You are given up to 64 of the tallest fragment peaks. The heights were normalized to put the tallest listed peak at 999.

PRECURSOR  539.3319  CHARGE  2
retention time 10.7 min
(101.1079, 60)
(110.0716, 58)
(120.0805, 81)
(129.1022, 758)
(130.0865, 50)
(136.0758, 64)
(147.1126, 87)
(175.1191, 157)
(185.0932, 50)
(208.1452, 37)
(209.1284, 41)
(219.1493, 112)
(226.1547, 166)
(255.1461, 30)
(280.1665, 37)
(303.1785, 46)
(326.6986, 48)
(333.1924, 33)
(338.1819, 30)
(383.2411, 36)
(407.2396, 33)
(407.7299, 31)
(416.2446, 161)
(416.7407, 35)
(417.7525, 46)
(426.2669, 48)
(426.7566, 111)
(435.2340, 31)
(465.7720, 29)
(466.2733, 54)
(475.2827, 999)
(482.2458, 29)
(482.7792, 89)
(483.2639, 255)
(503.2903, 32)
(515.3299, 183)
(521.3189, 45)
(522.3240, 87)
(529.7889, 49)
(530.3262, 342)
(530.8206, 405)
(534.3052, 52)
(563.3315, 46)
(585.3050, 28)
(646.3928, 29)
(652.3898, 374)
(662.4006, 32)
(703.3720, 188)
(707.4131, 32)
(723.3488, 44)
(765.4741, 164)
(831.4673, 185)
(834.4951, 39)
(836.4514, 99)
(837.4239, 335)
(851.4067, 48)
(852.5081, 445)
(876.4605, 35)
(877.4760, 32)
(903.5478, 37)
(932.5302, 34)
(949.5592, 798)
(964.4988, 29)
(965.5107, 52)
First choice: KPSLHVIQR
Match probability: 99%
Close rivals: none
Chemical formula: C48H84N16O12
Monoisotopic mass: 1076.6455 Da
Protein's organism: Cellulophaga lytica
Peak assignments: 175.1191 (y1+) | 303.1785 (y2+) | 515.3299 (y4+) | 652.3898 (y5+) | 326.6986 (y5++) | 765.4741 (y6+) | 383.2411 (y6++) | 852.5081 (y7+) | 426.7566 (y7++) | 949.5592 (y8+) | 475.2827 (y8++) | 226.1547 (b2+) | 426.2669 (b4+) | 563.3315 (b5+) | 662.4006 (b6+) | 903.5478 (b8+) | 834.4951 (y7-H2O+) | 417.7525 (y7-H2O++) | 932.5302 (y8-NH3+) | 466.2733 (y8-H2O++) | 208.1452 (b2-H2O+) | 209.1284 (b2-NH3+) | 101.1079 (a1+) | 530.3262 (parent-H2O++) | 530.8206 (parent-NH3++) | 185.0932 (internal PS) | 338.1819 (internal SLH) | 435.2340 (internal PSLH) | 534.3052 (internal PSLHV) | 110.0716 (imm(H))

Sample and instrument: The study covers Cellulophaga lytica and Pseudosulfitobacter pseudonitzschiae. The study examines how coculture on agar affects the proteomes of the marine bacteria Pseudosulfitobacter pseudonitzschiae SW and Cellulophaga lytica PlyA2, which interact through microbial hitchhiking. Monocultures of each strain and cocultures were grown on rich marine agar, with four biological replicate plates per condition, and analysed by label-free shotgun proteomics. Peptides were generated by digestion with trypsin. Setup: Orbitrap Exploris 480, HCD.